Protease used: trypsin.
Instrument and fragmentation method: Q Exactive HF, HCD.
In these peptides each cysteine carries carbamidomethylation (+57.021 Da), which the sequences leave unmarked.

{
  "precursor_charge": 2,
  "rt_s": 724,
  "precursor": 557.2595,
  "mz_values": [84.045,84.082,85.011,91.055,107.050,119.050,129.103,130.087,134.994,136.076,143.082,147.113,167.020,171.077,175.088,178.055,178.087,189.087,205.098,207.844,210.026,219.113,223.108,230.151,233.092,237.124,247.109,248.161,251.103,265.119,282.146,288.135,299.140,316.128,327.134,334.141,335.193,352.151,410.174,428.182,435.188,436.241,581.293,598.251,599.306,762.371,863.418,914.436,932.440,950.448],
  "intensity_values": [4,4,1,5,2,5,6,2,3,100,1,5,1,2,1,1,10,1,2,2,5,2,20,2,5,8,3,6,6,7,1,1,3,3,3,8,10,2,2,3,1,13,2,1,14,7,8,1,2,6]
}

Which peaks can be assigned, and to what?
147.113: y1 +K, 248.161: y2 +T, 335.193: y3 +S, 436.241: y4 +T, 599.306: y5 +Y, 762.371: y6 +Y, 863.418: y7 +T, 950.448: y8 +S, 251.103: b2 +YS, 352.151: b3 +T, 129.103: y1-H2O, 130.087: y1-NH3, 230.151: y2-H2O, 581.293: y5-H2O, 932.440: y8-H2O, 233.092: b2-H2O, 334.141: b3-H2O, 223.108: a2, 171.077: int. ST-H2O, 189.087: int. ST, 237.124: int. TY-CO, 247.109: int. TY-H2O, 265.119: int. TY, 299.140: int. YY-CO, 327.134: int. YY, 410.174: int. TYY-H2O, 428.182: int. TYY, 84.082: K-NH3 immonium, 136.076: Y immonium

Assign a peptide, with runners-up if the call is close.
  YSTYYTSTK, firm

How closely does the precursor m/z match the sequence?
The theoretical m/z is 557.2586, which gives an error of +1.7 ppm.

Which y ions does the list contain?
y1, y2, y3, y4, y5, y6, y7 and y8.

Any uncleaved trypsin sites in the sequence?
Zero missed sites.